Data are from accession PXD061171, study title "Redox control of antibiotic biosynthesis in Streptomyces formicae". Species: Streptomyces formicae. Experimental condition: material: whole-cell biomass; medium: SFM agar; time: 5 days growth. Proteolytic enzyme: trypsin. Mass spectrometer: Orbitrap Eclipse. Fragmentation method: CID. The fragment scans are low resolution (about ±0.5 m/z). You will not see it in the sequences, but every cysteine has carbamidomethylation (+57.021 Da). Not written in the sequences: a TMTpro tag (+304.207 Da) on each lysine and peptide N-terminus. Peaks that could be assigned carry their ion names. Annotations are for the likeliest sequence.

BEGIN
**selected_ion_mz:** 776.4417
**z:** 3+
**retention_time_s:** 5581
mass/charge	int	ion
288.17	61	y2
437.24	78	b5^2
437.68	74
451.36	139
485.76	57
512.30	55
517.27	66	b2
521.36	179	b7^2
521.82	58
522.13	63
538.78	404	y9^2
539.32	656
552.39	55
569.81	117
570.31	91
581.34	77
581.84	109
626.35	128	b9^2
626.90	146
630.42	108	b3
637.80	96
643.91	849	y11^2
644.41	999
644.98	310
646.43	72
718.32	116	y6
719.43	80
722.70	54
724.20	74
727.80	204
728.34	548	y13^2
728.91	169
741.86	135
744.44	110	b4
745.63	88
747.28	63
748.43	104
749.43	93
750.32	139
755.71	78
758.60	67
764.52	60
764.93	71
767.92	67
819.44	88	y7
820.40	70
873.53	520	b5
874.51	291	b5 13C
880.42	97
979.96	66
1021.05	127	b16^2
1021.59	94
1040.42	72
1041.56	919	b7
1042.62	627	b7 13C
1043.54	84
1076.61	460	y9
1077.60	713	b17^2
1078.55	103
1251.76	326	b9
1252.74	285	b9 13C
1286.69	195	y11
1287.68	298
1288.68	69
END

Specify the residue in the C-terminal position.
Arginine [R].

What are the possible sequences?
LVLNEPAPLPCTPYGIIR (0.99)

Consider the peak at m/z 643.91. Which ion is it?
The peak at m/z 643.91 belongs to y11^2, i.e. the last 11 residues (PLPCTPYGIIR), charge 2+.

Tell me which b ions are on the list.
b2, b3, b4, b5, b7, b9, b16 and b17.

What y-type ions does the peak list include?
y2, y6, y7, y9, y11 and y13.

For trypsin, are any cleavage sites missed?
No site was missed.